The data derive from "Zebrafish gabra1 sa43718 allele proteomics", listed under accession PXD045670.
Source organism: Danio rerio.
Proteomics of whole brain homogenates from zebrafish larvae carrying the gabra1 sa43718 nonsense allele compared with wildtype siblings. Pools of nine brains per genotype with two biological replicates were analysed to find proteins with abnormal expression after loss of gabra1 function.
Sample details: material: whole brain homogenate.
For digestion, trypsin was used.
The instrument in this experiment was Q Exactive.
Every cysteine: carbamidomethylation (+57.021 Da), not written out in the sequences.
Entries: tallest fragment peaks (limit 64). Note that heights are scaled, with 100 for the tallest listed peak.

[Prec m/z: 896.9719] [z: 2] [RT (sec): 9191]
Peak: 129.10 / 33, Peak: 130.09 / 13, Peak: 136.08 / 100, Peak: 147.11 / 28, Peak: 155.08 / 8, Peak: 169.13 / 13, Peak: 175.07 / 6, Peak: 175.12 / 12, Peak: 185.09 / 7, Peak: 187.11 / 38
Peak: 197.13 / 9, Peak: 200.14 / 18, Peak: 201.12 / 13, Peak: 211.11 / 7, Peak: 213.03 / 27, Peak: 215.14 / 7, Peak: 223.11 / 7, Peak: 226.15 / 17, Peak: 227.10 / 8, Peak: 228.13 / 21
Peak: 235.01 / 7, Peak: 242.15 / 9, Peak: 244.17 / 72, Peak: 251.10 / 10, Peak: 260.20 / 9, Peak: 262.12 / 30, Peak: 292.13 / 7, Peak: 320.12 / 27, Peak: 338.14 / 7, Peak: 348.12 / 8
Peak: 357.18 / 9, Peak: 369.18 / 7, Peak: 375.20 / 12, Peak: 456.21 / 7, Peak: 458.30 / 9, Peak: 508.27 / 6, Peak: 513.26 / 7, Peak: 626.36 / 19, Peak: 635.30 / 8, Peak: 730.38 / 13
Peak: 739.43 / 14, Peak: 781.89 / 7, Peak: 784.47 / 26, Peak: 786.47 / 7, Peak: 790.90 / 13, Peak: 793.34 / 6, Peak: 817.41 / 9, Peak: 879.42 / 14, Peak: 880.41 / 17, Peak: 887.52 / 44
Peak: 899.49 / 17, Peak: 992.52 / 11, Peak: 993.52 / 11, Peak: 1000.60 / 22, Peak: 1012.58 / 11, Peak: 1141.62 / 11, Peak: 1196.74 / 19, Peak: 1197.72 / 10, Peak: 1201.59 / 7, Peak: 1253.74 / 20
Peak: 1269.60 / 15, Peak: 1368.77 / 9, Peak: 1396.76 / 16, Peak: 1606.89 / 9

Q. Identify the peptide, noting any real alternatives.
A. SSYSDGPVITTQVTIPK (confidence 99%)

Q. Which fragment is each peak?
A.
  129.10 y1-H2O
  130.09 y1-NH3
  136.08 Y immonium
  147.11 y1
  175.07 b2
  226.15 y2-H2O
  244.17 y2
  320.12 b3-H2O
  338.14 b3
  369.18 DGPV internal
  458.30 y4
  786.47 y7
  793.34 b8
  887.52 y8
  1000.60 y9
  1253.74 y12
  1368.77 y13

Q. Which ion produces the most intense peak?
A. m/z 136.08 = Y immonium; the immonium ion of tyrosine.

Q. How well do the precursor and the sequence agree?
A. m/z (calc) = 896.9700; error = +2.1 ppm.